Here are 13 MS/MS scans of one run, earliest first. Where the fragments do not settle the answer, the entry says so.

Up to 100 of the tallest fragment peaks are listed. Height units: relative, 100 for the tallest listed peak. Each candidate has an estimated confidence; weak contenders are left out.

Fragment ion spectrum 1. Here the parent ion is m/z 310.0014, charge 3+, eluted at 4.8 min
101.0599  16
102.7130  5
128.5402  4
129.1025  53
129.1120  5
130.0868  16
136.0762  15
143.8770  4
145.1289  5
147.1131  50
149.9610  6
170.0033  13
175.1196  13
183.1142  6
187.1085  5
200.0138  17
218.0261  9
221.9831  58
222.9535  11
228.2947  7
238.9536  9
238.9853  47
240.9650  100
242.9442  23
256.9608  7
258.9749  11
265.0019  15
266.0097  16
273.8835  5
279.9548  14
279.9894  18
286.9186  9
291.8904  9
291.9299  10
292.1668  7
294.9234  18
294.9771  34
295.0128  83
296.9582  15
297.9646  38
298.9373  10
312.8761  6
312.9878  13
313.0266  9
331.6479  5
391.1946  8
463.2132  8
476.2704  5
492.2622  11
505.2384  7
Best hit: unidentified

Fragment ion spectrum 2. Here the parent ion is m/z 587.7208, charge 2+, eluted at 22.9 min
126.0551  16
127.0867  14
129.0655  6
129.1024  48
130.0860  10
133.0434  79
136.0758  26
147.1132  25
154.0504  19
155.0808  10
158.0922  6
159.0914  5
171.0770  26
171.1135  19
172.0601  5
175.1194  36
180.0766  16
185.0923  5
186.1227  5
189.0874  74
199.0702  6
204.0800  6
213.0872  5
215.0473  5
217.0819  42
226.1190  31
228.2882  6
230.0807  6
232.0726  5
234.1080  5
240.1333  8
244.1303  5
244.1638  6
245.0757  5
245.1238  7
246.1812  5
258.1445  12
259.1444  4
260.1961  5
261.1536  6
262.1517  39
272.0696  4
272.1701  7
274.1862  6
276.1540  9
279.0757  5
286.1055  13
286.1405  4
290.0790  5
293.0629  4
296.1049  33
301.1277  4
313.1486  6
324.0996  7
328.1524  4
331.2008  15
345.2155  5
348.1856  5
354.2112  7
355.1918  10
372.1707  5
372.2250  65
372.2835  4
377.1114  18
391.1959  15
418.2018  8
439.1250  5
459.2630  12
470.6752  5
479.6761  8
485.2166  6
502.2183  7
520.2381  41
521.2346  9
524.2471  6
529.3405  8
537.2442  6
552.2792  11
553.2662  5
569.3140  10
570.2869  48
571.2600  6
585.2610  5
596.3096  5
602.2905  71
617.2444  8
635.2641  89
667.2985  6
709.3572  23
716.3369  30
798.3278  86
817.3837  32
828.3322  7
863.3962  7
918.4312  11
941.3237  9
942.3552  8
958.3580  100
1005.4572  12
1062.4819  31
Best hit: SEC(cam)YDEESR
Confidence in the match: confident, 98%
Close rivals: none found
Theoretical neutral mass: 1173.4244 Da; Intensity explained: 41%
Fragment annotation: 133.04 imm. C(cam), 136.08 imm. Y, 158.09 y1-NH3, 175.12 y1, 189.09 a2, 199.07 b2-H2O, 217.08 b2, 245.12 y2-NH3, 262.15 y2, 377.11 b3, 391.20 y3, 470.68 y7-H2O++, 520.24 y4, 635.26 y5, 798.33 y6, 941.32 y7-NH3, 958.36 y7
Apparently also in the isolation window: LGSTTNPSNER (2+, m/z 588.29): 171.11 b2, 258.14 b3, 418.20 y3, 602.29 y5, 716.34 y6, 817.38 y7, 918.43 y8, 1005.46 y9, 1062.48 y10

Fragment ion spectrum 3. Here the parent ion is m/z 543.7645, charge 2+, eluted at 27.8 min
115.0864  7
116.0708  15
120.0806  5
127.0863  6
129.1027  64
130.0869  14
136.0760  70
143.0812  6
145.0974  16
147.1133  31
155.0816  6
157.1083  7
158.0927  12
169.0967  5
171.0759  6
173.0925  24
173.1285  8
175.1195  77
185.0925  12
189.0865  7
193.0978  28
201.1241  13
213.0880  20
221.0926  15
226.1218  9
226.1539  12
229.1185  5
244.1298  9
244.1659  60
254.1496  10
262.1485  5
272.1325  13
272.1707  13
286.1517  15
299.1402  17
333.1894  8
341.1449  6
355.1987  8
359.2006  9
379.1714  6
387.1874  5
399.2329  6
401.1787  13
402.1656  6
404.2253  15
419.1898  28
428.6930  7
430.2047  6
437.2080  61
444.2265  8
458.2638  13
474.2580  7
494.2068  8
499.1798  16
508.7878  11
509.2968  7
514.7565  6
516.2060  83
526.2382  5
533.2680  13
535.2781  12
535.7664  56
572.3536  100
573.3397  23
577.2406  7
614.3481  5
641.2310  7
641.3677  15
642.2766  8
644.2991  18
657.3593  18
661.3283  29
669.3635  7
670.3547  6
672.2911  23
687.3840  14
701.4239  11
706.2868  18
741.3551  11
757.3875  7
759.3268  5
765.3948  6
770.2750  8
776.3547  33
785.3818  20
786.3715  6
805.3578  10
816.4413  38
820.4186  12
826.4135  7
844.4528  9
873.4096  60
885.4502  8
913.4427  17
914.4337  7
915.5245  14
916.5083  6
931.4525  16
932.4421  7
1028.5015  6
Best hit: GGVPDQEAASR
Confidence in the match: confident, 99%
Close rivals: none found
Theoretical neutral mass: 1085.5102 Da; Intensity explained: 22%
Fragment annotation: 157.11 y1-H2O, 158.09 y1-NH3, 175.12 y1, 254.15 int GVP, 262.15 y2, 333.19 y3, 341.14 int PDQ, 404.23 y4, 428.69 y8-NH3++, 437.21 y8++, 533.27 y5, 644.30 y6-NH3, 661.33 y6, 759.33 y7-NH3, 776.35 y7, 873.41 y8
Apparently also in the isolation window: ATVDKVTEPK (2+, m/z 544.30): 147.11 y1, 173.09 b2, 244.17 y2, 387.19 b4, 474.26 y4, 614.35 b6, 701.42 y6

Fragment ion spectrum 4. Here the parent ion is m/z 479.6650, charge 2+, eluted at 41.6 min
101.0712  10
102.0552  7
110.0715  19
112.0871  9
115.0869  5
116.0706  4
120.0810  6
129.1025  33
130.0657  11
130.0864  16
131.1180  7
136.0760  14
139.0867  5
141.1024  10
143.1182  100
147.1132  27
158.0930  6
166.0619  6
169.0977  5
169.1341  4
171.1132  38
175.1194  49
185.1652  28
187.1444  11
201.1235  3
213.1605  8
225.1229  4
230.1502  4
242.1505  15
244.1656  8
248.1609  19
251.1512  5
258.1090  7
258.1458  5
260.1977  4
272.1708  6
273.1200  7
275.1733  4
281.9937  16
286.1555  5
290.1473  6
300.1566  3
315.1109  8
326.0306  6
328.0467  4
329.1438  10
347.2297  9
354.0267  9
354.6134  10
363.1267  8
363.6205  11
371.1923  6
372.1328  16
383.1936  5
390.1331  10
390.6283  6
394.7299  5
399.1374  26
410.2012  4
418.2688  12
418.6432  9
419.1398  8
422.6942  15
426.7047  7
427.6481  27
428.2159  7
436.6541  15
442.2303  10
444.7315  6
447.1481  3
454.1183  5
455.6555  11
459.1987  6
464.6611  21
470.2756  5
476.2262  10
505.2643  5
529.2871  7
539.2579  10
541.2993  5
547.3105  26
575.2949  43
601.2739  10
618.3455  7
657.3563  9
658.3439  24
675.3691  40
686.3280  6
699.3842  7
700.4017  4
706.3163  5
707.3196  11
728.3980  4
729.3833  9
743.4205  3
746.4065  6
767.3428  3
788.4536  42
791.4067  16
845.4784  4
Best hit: unidentified

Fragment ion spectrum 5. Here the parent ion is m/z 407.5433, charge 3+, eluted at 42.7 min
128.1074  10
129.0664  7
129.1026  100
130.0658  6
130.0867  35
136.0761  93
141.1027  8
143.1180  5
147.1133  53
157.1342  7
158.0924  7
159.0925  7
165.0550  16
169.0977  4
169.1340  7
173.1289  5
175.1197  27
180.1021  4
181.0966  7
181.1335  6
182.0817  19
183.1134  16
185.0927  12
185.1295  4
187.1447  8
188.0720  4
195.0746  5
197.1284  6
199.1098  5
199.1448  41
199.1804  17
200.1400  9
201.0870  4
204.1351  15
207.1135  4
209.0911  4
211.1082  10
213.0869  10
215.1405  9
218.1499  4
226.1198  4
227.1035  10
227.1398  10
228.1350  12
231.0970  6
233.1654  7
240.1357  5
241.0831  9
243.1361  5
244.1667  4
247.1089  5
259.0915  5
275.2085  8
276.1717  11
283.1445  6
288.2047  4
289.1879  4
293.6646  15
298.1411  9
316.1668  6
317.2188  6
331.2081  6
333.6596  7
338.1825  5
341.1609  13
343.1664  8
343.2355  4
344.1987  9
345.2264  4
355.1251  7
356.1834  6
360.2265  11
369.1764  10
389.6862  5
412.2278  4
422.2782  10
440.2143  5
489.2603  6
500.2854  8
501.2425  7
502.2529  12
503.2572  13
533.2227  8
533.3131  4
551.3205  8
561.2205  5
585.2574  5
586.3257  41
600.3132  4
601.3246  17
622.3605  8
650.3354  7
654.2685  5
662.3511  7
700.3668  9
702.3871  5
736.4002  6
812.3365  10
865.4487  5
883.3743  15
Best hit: unassigned

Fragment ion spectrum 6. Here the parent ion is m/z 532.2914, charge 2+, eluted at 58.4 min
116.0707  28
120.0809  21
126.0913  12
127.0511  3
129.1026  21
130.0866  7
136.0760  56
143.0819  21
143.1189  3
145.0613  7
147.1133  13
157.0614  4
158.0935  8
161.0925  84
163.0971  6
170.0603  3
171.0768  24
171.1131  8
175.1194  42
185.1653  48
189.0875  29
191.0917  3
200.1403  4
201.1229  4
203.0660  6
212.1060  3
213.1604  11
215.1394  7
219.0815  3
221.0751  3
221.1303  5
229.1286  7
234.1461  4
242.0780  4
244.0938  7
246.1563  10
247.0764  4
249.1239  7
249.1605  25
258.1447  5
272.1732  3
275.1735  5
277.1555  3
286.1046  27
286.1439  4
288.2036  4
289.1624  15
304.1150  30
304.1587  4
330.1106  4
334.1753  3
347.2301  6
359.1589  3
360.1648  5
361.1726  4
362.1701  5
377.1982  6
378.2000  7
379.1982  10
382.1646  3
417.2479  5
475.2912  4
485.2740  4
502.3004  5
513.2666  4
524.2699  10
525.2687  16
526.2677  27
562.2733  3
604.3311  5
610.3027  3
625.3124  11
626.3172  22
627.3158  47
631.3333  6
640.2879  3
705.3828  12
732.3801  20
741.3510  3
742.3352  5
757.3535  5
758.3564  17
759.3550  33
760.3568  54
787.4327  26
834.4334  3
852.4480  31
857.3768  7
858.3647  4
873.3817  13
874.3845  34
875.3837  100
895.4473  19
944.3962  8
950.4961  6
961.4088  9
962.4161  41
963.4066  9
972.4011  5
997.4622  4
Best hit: LYGVENLQK
Confidence in the match: probable, 85%
Close rivals: none found
Theoretical neutral mass: 1062.5710 Da; Intensity explained: 13%
Fragment annotation: 129.10 y1-H2O, 130.09 y1-NH3, 136.08 imm. Y, 147.11 y1, 249.16 a2, 258.14 y2-NH3, 275.17 y2, 277.16 b2, 334.18 b3, 485.27 y4-NH3, 502.30 y4, 787.43 y7, 950.50 y8
Apparently also in the isolation window: VIFTEQTVK (2+, m/z 532.80): 213.16 b2, 347.23 y3, 475.29 y4, 604.33 y5, 705.38 y6, 852.45 y7

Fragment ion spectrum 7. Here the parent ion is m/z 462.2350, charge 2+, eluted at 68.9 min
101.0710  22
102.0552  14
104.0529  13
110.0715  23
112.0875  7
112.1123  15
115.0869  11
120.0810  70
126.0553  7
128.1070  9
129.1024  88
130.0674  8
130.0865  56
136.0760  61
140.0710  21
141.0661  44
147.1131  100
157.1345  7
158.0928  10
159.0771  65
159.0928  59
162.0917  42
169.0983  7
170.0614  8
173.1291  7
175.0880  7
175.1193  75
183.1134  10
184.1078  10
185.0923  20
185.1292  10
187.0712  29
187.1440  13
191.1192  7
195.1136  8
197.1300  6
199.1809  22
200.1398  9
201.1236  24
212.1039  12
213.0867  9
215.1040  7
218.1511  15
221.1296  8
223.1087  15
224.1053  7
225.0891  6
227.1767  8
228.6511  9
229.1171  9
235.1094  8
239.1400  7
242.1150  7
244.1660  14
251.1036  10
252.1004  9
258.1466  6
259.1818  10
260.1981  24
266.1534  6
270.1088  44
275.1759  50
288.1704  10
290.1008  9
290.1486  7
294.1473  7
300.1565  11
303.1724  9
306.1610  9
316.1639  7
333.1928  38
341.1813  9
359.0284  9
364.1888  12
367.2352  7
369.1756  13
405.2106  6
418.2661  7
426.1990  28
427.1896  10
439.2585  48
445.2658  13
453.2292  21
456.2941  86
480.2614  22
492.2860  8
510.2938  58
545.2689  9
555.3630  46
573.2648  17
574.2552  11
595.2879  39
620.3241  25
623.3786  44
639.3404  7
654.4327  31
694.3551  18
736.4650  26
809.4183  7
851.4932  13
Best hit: QTVDFWK
Confidence in the match: probable, 95%
Close rivals: none found
Theoretical neutral mass: 922.4549 Da; Intensity explained: 30%
Fragment annotation: 101.07 a1, 120.08 imm. F, 129.10 y1-H2O, 130.09 y1-NH3, 147.11 y1, 159.09 imm. W, 212.10 b2-H2O, 213.09 b2-NH3, 316.16 y2-NH3, 333.19 y2, 426.20 b4-H2O, 453.23 parent-H2O++, 480.26 y3, 573.26 b5-H2O, 574.26 b5-NH3, 595.29 y4, 694.36 y5

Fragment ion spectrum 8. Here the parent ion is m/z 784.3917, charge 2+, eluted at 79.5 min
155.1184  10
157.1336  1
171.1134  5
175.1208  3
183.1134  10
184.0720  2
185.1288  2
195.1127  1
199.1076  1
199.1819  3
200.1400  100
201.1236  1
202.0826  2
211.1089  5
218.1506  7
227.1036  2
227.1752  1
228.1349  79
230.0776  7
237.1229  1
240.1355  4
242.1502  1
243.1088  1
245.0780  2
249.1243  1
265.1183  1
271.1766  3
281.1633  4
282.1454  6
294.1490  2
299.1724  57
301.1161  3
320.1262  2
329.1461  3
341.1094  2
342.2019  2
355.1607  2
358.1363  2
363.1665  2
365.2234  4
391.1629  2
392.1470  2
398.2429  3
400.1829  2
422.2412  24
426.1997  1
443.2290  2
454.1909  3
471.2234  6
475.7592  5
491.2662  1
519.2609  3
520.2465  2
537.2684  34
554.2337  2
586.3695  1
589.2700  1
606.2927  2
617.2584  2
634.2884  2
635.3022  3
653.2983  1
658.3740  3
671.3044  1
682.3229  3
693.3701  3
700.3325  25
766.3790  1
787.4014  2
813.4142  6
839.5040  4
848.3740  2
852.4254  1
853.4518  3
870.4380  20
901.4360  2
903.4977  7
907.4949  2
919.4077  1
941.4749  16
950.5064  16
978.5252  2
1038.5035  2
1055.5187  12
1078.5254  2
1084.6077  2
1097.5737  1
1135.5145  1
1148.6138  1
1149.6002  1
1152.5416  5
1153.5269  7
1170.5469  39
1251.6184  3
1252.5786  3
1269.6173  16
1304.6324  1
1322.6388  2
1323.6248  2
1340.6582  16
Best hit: unassigned

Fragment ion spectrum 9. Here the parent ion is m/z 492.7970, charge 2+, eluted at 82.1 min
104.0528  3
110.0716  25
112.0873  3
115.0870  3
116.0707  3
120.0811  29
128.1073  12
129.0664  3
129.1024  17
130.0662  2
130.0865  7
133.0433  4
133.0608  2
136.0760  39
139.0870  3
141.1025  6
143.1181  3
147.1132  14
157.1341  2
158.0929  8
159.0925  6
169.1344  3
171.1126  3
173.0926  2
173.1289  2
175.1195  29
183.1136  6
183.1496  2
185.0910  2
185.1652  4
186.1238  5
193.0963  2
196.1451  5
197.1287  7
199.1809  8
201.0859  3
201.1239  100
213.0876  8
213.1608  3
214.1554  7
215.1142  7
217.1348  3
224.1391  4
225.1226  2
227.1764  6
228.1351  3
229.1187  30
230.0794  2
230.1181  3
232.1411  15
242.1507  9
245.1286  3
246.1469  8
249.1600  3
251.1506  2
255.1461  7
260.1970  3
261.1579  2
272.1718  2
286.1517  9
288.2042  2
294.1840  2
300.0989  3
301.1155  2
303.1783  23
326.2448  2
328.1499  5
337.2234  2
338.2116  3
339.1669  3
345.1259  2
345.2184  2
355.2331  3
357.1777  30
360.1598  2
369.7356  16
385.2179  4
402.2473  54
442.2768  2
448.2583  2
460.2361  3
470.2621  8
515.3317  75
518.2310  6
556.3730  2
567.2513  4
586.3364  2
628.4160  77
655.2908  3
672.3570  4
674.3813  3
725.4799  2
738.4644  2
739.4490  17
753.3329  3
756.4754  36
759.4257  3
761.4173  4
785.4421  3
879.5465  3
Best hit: DLQLIVAGR
Confidence in the match: confident, 98%
Close rivals: none found
Theoretical neutral mass: 983.5764 Da; Intensity explained: 62%
Fragment annotation: 112.09 imm. R-NH3, 129.07 int AG, 143.12 int VA-CO, 158.09 y1-NH3, 171.11 int VA, 175.12 y1, 185.17 int IV-CO, 199.18 int LI-CO, 201.12 a2, 213.16 int IV, 214.16 int LQ-CO, 215.11 y2-NH3, 227.18 int LI, 228.14 int VAG, 229.12 b2, 232.14 y2, 242.15 int LQ, 286.15 y3-NH3, 303.18 y3, 326.24 int LIV, 339.17 b3-H2O, 355.23 int LQL, 357.18 b3, 385.22 y4-NH3, 402.25 y4, 470.26 b4, 515.33 y5, 628.42 y6, 739.45 y7-NH3, 756.48 y7

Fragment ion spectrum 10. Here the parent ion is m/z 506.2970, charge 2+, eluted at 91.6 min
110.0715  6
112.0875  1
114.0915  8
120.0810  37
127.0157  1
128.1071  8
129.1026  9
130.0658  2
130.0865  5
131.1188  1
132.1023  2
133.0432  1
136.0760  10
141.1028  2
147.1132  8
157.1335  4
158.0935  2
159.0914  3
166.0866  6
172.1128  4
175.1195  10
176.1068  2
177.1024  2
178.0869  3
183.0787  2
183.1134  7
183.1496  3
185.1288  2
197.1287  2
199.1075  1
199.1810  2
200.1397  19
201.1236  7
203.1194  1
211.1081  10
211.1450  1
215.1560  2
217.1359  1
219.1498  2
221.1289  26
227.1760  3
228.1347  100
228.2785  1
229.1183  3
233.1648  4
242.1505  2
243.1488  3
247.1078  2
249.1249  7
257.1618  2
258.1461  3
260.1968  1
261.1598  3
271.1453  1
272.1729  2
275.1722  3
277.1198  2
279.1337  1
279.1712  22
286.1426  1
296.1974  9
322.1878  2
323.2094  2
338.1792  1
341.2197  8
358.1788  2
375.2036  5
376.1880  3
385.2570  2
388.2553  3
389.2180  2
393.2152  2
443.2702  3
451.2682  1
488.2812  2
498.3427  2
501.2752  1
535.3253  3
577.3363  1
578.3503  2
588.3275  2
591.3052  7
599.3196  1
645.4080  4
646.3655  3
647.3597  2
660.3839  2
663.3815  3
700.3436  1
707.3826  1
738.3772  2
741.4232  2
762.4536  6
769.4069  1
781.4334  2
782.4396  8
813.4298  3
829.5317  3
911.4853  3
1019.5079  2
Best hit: no confident match

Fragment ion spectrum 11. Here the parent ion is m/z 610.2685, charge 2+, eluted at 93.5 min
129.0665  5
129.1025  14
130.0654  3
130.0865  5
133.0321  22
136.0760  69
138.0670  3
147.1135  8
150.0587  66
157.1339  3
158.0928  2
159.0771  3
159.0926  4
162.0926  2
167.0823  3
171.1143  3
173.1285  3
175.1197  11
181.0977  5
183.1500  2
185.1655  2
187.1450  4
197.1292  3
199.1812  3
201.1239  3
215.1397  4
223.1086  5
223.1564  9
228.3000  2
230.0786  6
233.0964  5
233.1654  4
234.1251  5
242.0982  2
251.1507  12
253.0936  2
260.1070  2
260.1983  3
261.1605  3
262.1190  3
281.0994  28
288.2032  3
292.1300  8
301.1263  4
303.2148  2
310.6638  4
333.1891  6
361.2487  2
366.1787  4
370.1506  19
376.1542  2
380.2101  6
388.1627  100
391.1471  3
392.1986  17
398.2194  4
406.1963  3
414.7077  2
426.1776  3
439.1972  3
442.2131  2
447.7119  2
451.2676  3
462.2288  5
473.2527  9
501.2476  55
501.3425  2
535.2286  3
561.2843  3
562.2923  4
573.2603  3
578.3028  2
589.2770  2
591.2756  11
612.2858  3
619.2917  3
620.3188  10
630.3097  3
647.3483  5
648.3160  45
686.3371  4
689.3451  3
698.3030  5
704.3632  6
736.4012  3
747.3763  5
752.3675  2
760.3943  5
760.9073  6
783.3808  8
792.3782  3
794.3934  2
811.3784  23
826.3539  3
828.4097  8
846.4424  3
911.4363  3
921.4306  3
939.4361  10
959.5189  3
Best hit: no peptide assigned

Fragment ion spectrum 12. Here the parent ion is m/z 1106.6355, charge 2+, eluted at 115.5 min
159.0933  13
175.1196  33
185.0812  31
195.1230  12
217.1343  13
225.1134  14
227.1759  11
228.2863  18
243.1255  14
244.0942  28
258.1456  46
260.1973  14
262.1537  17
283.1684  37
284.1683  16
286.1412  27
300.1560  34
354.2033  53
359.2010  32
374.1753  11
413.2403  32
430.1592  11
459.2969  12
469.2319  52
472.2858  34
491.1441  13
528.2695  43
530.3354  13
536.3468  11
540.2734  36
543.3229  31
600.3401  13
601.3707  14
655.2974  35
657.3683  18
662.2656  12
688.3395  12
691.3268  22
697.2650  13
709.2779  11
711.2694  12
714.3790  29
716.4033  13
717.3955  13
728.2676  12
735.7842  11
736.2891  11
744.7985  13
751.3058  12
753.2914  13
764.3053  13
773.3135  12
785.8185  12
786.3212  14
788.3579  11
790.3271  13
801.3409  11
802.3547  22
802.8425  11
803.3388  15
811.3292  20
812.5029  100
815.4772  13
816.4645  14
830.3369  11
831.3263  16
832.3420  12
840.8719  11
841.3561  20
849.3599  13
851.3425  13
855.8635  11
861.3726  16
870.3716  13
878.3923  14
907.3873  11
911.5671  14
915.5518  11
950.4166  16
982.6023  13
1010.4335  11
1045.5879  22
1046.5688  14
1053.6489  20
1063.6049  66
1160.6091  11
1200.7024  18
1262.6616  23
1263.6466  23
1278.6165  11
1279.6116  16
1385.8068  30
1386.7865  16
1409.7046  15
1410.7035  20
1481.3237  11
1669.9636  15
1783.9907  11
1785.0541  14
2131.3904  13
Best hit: no peptide assigned

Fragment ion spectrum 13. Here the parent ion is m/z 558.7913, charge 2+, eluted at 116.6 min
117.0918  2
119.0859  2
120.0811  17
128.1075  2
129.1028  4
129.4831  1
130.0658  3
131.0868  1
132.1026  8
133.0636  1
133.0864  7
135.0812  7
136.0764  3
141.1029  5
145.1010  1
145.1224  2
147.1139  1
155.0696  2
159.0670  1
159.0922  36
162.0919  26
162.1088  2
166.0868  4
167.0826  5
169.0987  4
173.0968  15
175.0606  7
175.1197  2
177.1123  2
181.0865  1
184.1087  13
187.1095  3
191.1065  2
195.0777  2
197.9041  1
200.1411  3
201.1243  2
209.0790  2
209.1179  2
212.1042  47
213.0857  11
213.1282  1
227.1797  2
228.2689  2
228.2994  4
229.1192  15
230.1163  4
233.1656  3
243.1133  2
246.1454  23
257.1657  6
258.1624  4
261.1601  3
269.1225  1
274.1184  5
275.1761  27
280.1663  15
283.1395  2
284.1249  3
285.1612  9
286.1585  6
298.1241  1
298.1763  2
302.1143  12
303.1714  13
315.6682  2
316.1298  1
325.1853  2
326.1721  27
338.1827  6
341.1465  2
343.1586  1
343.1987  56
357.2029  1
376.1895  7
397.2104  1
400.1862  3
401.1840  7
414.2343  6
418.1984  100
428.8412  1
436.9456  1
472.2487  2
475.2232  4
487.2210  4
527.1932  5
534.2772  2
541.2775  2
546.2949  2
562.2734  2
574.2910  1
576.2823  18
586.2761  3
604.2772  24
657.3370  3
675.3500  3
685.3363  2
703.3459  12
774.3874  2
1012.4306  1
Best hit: none found

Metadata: The origin of the sample is Bombyx mori. Experimental condition: material: whole animal; time: pupa, day 3 post-pupation; stage: pupa. Digestion protease: trypsin. Instrument = Orbitrap Exploris 480; fragmentation = HCD.